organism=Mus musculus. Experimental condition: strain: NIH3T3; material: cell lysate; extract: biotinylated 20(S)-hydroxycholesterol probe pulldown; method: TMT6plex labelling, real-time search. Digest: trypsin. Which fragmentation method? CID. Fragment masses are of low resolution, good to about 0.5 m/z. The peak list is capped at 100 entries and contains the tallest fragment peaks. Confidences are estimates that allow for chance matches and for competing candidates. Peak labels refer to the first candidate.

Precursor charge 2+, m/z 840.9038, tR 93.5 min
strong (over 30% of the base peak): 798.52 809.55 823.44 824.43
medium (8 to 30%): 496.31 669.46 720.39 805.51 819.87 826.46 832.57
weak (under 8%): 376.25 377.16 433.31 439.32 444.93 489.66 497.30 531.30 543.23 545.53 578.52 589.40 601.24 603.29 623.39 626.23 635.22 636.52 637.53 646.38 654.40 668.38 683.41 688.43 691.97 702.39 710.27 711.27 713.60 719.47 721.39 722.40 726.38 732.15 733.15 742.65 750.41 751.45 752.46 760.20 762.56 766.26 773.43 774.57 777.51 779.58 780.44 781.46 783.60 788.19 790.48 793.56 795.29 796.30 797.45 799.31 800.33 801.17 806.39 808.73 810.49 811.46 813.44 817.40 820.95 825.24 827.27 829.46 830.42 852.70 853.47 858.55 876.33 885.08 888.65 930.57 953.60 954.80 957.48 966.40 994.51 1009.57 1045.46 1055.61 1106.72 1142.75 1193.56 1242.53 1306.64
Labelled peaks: y_1 at 376.25 | y_3 at 636.52 | y_4 at 751.45 | y_5 at 852.70 | b_8 at 829.46 | b_8 13C at 830.42
Shortlist:
#1 DM[+15.9949]GGYSTTTDFIK[+229.1629] (confidence 0.60)
Observed mass: 1679.793 Da